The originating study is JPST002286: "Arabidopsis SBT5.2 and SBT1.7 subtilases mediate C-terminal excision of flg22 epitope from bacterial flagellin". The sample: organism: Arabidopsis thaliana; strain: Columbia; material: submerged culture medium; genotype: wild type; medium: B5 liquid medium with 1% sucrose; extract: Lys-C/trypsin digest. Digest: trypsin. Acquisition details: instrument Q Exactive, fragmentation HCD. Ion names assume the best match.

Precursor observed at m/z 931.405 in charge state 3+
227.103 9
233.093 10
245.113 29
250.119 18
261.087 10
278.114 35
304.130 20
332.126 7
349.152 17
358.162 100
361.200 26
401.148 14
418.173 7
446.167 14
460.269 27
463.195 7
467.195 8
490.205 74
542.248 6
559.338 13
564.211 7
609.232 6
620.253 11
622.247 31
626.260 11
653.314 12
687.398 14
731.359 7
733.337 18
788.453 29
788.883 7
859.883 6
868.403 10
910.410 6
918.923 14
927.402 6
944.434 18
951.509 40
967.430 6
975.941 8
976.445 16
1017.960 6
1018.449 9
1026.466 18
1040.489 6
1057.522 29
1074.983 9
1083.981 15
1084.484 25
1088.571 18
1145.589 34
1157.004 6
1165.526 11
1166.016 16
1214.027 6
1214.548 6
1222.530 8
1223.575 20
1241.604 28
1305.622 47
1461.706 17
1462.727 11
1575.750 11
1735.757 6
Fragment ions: 361.20: y2; 460.27: y3; 559.34: y4; 687.40: y5; 788.45: y6; 951.51: y7; 1088.57: y8; 1145.59: y9; 1305.62: y10; 653.31: y10^2; 1461.71: y12; 731.36: y12^2; 1575.75: y13; 868.40: y14^2; 918.92: y15^2; 975.94: y16^2; 1026.47: y17^2; 1083.98: y18^2; 1165.53: y19^2; 1222.53: y20^2; 349.15: b3; 463.20: b4; 626.26: b5; 859.88: y14-NH3^2; 910.41: y15-NH3^2; 967.43: y16-NH3^2; 1017.96: y17-NH3^2; 1074.98: y18-H2O^2; 1157.00: y19-NH3^2; 1214.03: y20-NH3^2; 332.13: b3-NH3; 446.17: b4-NH3; 609.23: b5-NH3; 250.12: int(NY-CO); 278.11: int(NY); 976.45: y16^2 iso1; 1084.48: y18^2 iso1
Suggested sequence: ANYNYDTNTC[Carbamidomethyl]NGVC[Carbamidomethyl]GHYTQVVWR, probability 0.99
Modifications: carbamidomethylation on C10 and carbamidomethylation on C14; Chemical formula: C119H170N36O39S2; Matched intensity: 53%; Backbone bonds with an ion: 18 of 22; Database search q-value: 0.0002; Protein match: Pathogenesis-related protein 1 (PRB1, Q9ZNS4); Location: 104-126; Neutral mass: 2791.193 Da; Residues whose order the peaks leave open: A1-Y3, G12-V13, W22-R23